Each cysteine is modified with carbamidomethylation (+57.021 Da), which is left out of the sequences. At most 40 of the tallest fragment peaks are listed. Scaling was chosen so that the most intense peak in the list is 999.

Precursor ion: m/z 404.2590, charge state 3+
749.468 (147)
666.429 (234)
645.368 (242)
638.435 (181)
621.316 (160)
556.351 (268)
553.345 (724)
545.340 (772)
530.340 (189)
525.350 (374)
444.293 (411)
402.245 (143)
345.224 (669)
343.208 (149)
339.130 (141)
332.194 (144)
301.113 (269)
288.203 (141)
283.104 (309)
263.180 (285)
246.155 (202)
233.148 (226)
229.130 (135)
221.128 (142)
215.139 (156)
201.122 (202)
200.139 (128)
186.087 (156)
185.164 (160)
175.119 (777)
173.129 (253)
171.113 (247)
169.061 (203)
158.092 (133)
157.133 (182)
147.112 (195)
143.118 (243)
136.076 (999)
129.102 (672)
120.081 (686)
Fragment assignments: [(158.092, "y1-NH3"), (175.119, "y1"), (229.130, "y2-NH3"), (246.155, "y2"), (343.208, "b3"), (345.224, "y3"), (444.293, "y4"), (525.350, "a5"), (545.340, "y5"), (553.345, "b5"), (556.351, "y10++"), (638.435, "a6"), (666.429, "b6"), (749.468, "b7-H2O")]
Hits:
* VSRPIITVVAR (50%)
* VSRPLITVVAR (50%)
The I/L forms fit the peaks equally well.
Observed mass: 1209.755 Da

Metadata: Source organism: Fervidobacterium pennivorans DSM 9078. Recorded for this sample: strain: DSM 9078; genome: CP003260. The digest was prepared with trypsin. The mass spectrometer used for acquisition was Orbitrap Exploris 480.